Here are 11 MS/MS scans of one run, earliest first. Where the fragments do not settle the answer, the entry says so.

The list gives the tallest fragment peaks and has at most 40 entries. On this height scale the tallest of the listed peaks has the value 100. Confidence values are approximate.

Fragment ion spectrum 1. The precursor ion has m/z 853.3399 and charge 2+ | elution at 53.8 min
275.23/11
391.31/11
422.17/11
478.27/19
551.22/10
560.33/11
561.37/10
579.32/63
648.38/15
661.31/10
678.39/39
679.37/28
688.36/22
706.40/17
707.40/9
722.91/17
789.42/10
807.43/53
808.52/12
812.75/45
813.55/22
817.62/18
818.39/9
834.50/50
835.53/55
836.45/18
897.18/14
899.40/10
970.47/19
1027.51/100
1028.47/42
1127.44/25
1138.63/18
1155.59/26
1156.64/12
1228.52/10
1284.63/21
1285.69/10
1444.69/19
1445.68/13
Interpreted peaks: {"391.31": "y3", "478.27": "y4", "579.32": "y5", "678.39": "y6", "807.43": "y7", "970.47": "y8", "1027.51": "y9", "1155.59": "y10", "1284.63": "y11", "1444.69": "y12", "722.91": "y12²⁺", "422.17": "b3", "551.22": "b4", "899.40": "b7", "1127.44": "b9", "1228.52": "b10", "789.42": "y7-H2O", "1138.63": "y10-NH3", "661.31": "y6-NH3 or b5-H2O", "808.52": "y7 13C", "1156.64": "y10 13C", "1285.69": "y11 13C", "1445.68": "y12 13C"}
Best hit: C[+71.0371]SC[+57.0215]EQGYEVTSDEK
Match probability: 75%

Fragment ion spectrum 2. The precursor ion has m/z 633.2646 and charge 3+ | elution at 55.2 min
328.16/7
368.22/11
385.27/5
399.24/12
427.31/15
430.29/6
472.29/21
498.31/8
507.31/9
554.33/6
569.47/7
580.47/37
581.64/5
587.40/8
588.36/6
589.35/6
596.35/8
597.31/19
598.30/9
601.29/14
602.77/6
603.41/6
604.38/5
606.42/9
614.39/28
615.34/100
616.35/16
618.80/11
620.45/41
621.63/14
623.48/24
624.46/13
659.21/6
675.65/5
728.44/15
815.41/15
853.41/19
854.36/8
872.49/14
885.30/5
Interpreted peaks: {"853.41": "y7", "427.31": "y7²⁺", "507.31": "y8²⁺", "620.45": "y10²⁺", "815.41": "y13²⁺", "872.49": "y14²⁺", "614.39": "y15³⁺", "659.21": "b6", "885.30": "b8", "728.44": "y12²⁺ or b13-H2O²⁺", "854.36": "y7 13C"}
Best hit: GPNC[+71.0371]SEPEC[+57.0215]PGNC[+57.0215]HLR
Match probability: 40%

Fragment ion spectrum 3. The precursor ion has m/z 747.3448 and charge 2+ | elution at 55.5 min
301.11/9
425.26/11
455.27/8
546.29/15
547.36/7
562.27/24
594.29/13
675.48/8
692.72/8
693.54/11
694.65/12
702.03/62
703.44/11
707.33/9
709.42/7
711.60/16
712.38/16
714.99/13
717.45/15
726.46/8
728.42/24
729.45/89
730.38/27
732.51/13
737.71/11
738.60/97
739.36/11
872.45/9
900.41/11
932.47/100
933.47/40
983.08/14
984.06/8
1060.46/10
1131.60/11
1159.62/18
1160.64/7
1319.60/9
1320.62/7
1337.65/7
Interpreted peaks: {"594.29": "y4", "707.33": "y5", "932.47": "y7", "675.48": "y10²⁺", "562.27": "b5", "900.41": "b8", "1060.46": "b9", "1159.62": "b10", "1319.60": "b11", "301.11": "b3-H2O", "872.45": "a8", "1131.60": "a10", "738.60": "parent-H2O²⁺", "933.47": "y7 13C", "1160.64": "b10 13C", "1320.62": "b11 13C"}
Best hit: GSC[+71.0371]SRPQLC[+57.0215]VC[+57.0215]R
Match probability: 75%

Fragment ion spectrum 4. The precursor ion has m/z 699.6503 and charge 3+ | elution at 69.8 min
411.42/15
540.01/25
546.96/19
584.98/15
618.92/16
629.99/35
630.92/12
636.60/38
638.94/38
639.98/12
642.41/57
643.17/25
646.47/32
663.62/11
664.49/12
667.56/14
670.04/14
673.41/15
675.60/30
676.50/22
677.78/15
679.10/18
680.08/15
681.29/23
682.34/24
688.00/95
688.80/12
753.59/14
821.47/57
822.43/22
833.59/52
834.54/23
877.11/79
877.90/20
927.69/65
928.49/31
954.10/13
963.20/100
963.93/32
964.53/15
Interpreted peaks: {"821.47": "y7", "411.42": "y7²⁺", "540.01": "y9²⁺", "675.60": "y11²⁺", "753.59": "y12²⁺", "833.59": "y13²⁺", "877.11": "y14²⁺", "927.69": "y15²⁺", "963.20": "y16²⁺", "642.41": "y16³⁺", "638.94": "b11²⁺", "629.99": "b11-H2O²⁺", "822.43": "y7 13C"}
Best hit: ATATSC[+57.0215]RPC[+71.0371]PC[+57.0215]PYIDASR
Match probability: 35%

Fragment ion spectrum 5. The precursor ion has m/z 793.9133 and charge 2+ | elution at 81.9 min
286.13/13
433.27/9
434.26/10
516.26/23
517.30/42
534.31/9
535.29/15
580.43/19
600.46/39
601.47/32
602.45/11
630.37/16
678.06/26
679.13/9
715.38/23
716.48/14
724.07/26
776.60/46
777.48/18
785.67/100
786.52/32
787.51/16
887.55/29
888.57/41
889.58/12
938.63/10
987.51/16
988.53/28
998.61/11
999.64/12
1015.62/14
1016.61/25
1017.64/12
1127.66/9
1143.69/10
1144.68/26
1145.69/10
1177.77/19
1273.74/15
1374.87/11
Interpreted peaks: {"600.46": "y5", "715.38": "y6", "786.52": "y7", "887.55": "y8", "1015.62": "y9", "1143.69": "y10", "987.51": "b9", "998.61": "y9-NH3", "787.51": "y7 13C"}
Best hit: [+27.9949]-GKTEQQTADQLLAR
Match probability: 35%

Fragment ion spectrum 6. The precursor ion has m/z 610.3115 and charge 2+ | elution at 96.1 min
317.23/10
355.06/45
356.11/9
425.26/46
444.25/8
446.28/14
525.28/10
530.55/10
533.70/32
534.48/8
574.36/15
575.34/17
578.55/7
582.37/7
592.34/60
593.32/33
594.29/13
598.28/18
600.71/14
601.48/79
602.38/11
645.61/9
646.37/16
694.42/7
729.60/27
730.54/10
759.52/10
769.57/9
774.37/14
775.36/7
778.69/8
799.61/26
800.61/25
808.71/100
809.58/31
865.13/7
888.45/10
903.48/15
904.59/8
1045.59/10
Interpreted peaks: {"317.23": "y3", "446.28": "y4", "575.34": "y5", "646.37": "y6", "759.52": "y7", "888.45": "y8", "574.36": "b4", "774.37": "b6", "903.48": "b7", "1045.59": "b9", "444.25": "b3-NH3", "601.48": "parent-H2O²⁺", "775.36": "b6 13C", "904.59": "b7 13C"}
Best hit: [+27.9949]-FRELAEEAAR
Match probability: 65%

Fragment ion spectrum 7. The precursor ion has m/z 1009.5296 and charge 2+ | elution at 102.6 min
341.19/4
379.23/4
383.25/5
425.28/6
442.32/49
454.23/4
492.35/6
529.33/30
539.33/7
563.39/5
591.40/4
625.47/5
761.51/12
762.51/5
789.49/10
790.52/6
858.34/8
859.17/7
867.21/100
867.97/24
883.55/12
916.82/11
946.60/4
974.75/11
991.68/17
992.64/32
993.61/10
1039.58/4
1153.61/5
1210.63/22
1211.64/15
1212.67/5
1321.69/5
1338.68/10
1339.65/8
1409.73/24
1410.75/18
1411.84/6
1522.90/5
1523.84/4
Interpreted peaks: {"789.49": "y7", "1039.58": "y9", "1153.61": "y10", "1210.63": "y11", "1338.68": "y12", "1409.73": "y13", "1522.90": "y14", "867.21": "y16²⁺", "916.82": "y17²⁺", "383.25": "b4", "1321.69": "y12-NH3", "591.40": "b6-H2O", "1339.65": "y12 13C", "1410.75": "y13 13C", "1523.84": "y14 13C"}
Best hit: VSVPLIAQGNSYPS[+27.9949]ETTVK
Match probability: 45%
Alternative assignments: VSVPLIAQGNSYPSET[+27.9949]TVK 20%; VSVPLIAQGNSYPSETT[+27.9949]VK 20%
Too few site-determining ions to place the modification firmly.

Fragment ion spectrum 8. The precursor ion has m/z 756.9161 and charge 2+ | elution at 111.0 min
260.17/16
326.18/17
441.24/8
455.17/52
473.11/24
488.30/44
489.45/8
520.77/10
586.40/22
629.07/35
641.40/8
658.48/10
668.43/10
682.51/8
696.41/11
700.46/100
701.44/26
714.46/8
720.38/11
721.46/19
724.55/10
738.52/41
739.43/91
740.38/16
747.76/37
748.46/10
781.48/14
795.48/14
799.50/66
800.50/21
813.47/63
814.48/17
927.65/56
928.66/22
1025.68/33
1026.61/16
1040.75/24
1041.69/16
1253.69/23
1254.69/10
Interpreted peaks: {"260.17": "y2", "488.30": "y4", "700.46": "y6", "799.50": "y7", "927.65": "y8", "1040.75": "y9", "520.77": "y9²⁺", "629.07": "y11²⁺", "473.11": "b4", "586.40": "b5", "714.46": "b6", "813.47": "b7", "1025.68": "b9", "1253.69": "b11", "682.51": "y6-H2O", "781.48": "y7-H2O", "326.18": "b3-H2O", "455.17": "b4-H2O", "696.41": "b6-H2O", "795.48": "b7-H2O", "747.76": "parent-H2O²⁺", "489.45": "y4 13C", "701.44": "y6 13C", "800.50": "y7 13C", "814.48": "b7 13C", "928.66": "y8 13C", "1026.61": "b9 13C", "1041.69": "y9 13C", "1254.69": "b11 13C"}
Best hit: [+27.9949]-VESEIKVPDVELK
Match probability: 90%
PTMs: formylation on the N-terminus
Theoretical neutral mass: 1511.8083 Da
Residues the ladder does not order: V1-E2, S3-E4, P8-D9, V10-E11, L12-K13

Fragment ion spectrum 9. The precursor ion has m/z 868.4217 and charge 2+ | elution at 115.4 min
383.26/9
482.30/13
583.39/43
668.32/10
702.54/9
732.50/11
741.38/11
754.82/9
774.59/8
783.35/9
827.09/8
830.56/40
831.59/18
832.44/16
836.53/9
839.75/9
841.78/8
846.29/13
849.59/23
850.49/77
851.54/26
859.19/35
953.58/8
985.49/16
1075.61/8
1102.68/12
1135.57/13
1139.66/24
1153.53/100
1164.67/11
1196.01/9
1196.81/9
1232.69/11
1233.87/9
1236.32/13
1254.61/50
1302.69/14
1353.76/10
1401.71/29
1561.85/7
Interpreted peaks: {"783.35": "y6", "985.49": "y8", "1153.53": "y10", "1254.61": "y11", "1353.76": "y12", "741.38": "y13²⁺", "383.26": "b3", "482.30": "b4", "583.39": "b5", "953.58": "b9", "1139.66": "b11", "1302.69": "b12", "1401.71": "b13", "1561.85": "b14", "1135.57": "y10-H2O", "668.32": "y12-H2O²⁺", "732.50": "y13-H2O²⁺", "849.59": "b8-NH3", "859.19": "parent-H2O²⁺"}
Best hit: [+27.9949]-LLQVTPADSGEYVC[+57.0215]R
Match probability: 90%
PTMs: formylation on the N-terminus and carbamidomethylation on C14
Theoretical neutral mass: 1734.8247 Da
Residues the ladder does not order: L1-L2, P6-A7, D8-S9, G10-E11

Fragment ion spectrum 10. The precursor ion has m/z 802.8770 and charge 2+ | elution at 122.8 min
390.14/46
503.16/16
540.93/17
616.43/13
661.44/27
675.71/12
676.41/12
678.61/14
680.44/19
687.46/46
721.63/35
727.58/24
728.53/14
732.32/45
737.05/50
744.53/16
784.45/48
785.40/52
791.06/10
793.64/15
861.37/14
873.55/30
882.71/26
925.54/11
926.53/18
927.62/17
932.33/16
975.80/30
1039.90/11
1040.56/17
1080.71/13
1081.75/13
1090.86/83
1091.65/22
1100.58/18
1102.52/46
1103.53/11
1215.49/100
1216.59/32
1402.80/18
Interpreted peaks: {"390.14": "y3", "503.16": "y4", "616.43": "y5", "744.53": "y6", "873.55": "y7", "1100.58": "y9", "732.32": "b6", "861.37": "b7", "1102.52": "b9", "1215.49": "b10", "793.64": "parent-H2O²⁺", "1103.53": "b9 13C", "1216.59": "b10 13C"}
Best hit: [+27.9949]-M[+15.9949]EAENLEQLIDQK
Match probability: 85%
PTMs: formylation on the N-terminus and oxidation on M1
Theoretical neutral mass: 1603.7400 Da
Residues the ladder does not order: M1-E4, N5-L6, D11-K13

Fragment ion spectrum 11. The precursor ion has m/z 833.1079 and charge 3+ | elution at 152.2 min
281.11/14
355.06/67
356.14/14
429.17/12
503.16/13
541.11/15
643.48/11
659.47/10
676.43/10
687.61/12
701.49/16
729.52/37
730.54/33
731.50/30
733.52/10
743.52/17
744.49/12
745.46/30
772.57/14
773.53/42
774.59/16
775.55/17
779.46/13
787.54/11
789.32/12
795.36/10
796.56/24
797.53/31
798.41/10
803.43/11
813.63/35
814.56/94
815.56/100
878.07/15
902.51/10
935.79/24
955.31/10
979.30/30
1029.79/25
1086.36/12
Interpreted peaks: {"676.43": "y6", "878.07": "y17²⁺", "935.79": "y18²⁺", "979.30": "y19²⁺", "1029.79": "y20²⁺", "1086.36": "y21²⁺", "541.11": "b6", "743.52": "b8", "955.31": "b20²⁺", "902.51": "b19-H2O²⁺"}
Best hit: [+27.9949]-GVAALTSDPAVQAIVLDTASDVLDK
Match probability: 35%

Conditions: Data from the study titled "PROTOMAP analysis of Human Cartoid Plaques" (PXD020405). The sample was prepared from Homo sapiens. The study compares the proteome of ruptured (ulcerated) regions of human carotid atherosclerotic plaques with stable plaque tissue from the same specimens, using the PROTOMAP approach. Experimental condition: material: carotid atherosclerotic plaque tissue; clinical group: carotid atherosclerosis; method: SDS-PAGE in-gel tryptic digest, label-free LC-MS/MS; fraction: gel band 1. Protein cleavage by trypsin. Fragmentation was done with CID. Expect fragment mass errors of up to 0.5 m/z.